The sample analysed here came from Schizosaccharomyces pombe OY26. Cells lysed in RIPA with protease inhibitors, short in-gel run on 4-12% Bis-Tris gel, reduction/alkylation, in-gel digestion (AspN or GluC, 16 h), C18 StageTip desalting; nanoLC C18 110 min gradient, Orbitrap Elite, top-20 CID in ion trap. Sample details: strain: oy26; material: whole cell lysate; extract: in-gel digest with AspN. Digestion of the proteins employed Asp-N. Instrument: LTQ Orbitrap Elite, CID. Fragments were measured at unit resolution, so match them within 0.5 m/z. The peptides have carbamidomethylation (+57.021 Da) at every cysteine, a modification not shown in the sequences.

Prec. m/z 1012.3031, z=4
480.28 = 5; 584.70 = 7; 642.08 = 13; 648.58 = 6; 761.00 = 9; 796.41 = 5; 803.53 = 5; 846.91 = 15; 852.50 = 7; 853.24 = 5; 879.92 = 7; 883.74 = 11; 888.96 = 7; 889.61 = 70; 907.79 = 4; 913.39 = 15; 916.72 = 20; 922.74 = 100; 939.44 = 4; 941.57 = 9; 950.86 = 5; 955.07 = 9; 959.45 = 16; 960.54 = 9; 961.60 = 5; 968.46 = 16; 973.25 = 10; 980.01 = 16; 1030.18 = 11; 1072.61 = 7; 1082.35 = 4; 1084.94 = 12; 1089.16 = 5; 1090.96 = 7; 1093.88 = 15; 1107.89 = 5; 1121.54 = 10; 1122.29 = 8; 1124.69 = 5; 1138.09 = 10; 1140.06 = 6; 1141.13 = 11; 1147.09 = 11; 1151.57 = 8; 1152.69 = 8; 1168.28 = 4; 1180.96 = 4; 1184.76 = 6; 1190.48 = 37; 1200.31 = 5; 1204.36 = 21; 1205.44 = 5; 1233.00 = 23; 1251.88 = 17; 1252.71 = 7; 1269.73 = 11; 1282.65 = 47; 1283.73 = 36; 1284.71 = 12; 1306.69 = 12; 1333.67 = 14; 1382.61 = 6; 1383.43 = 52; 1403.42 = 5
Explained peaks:
ion	m/z
y7	796.41
y8	959.45
y9	1072.61
y11	1282.65
y11 2+	642.08
b8	941.57
b11 2+	648.58
b13 2+	761.00
b20 2+	1140.06
b23 2+	1333.67
b23 3+	889.61
b27 3+ or y27-H2O 3+	1030.18
y8 13C	960.54
y11 13C	1283.73
Top hit: DRGLRLTELLKQPQYSPLAVEEQVPLIYCGVKGYL
Confidence in the match: 90%
Mods: only the fixed ones
Calculated mass: 4045.1711 Da
Mass error: +3.0 ppm
Explained intensity: 29%
Bonds covered: 9 of 34
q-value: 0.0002
Protein match: ATP synthase subunit alpha, mitochondrial (atp1, P24487)
Stretches of unproven order: D1-E8, L9-K11, Q12-P13, Q14-V20, E21-Q23, P25-L26, C29-L35